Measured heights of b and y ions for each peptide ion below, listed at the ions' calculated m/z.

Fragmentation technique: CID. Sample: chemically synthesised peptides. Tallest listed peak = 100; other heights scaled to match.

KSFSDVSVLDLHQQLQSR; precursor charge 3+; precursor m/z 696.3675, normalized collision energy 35
262.151 2 y2
363.203 1 b3
380.209 2 y6++
390.210 5 y3
448.738 14 y7++
450.235 2 b4
503.294 7 y4
505.281 50 y8++
539.774 1 b10++
562.794 10 y9++
565.262 4 b5
596.316 1 b11++
619.336 4 y10++
631.352 16 y5
664.330 8 b6
664.846 17 b12++
668.870 7 y11++
712.386 10 y12++
728.875 8 b13++
751.362 2 b7
759.411 32 y6
761.920 10 y13++
792.904 4 b14++
819.434 5 y14++
849.446 3 b15++
850.430 8 b8
862.950 18 y15++
896.470 12 y7
913.476 4 b16++
936.484 31 y16++
956.992 2 b17++
963.515 3 b9
980.000 100 y17++
1009.554 5 y8
1078.542 27 b10
1124.581 4 y9
1191.626 7 b11
1237.665 3 y10
1328.684 1 b12
1423.765 2 y12

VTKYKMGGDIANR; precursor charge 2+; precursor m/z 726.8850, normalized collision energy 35
289.162 3 y2
329.218 6 b3
360.199 5 y3
404.723 3 b7++
473.283 62 y4
481.248 10 y9++
492.282 36 b4
562.779 13 y10++
582.808 3 b11++
588.310 13 y5
620.377 21 b5
626.827 90 y11++
639.829 19 b12++
645.331 13 y6
677.351 32 y12++
702.353 71 y7
751.417 14 b6
808.439 3 b7
833.393 100 y8
865.460 3 b8
961.488 68 y9
980.487 33 b9
1093.571 11 b10
1124.552 52 y10
1164.608 3 b11
1278.651 17 b12

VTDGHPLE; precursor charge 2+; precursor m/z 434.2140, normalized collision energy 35
148.060 5 y1
201.123 32 b2
316.150 2 b3
358.197 12 y3
360.687 4 b7++
373.172 1 b4
384.680 5 y7++
495.256 2 y4
510.231 9 b5
552.278 11 y5
667.305 100 y6
720.367 13 b7
768.352 27 y7

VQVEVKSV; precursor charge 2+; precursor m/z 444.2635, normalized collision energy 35
205.118 8 y2
228.134 50 b2
327.203 14 b3
333.213 7 y3
342.208 2 b6++
385.724 16 b7++
394.729 8 y7++
432.282 10 y4
456.245 6 b4
555.314 7 b5
561.324 23 y5
660.393 100 y6
683.409 9 b6
770.441 6 b7
788.451 3 y7

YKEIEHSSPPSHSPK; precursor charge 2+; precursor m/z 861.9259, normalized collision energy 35
244.166 2 y2
292.166 4 b2
331.198 18 y3
421.208 11 b3
468.257 4 y4
530.762 3 y10++
534.292 11 b4
555.289 5 y5
584.785 2 b10++
628.301 2 b11++
652.341 9 y6
663.335 18 b5
696.831 8 b12++
716.347 12 y13++
740.347 12 b13++
749.394 100 y7
780.394 4 y14++
788.873 10 b14++
800.394 47 b6
836.426 47 y8
887.426 26 b7
923.458 49 y9
974.458 67 b8
1060.517 65 y10
1071.510 6 b9
1168.563 3 b10
1189.560 29 y11
1255.595 8 b11
1302.644 18 y12
1392.654 24 b12
1431.686 4 y13
1479.686 23 b13
1559.781 1 y14

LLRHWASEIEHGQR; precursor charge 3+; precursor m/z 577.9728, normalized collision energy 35
175.119 4 y1
227.175 2 b2
249.133 15 y4++
260.671 2 b4++
303.178 4 y2
313.654 4 y5++
353.711 9 b5++
360.199 27 y3
370.196 12 y6++
383.277 6 b3
389.230 32 b6++
432.746 14 b7++
434.717 4 y7++
478.233 12 y8++
497.258 100 y4
513.752 6 y9++
520.335 24 b4
553.809 32 b9++
606.791 8 y10++
618.330 29 b10++
626.300 42 y5
675.321 9 y11++
686.860 13 b11++
706.415 6 b5
715.370 6 b12++
739.385 20 y6
753.371 10 y12++
777.452 13 b6
779.400 14 b13++
809.914 3 y13++
864.484 4 b7
868.427 6 y7
955.459 20 y8
993.526 13 b8
1026.496 9 y9
1106.611 4 b9
1235.653 7 b10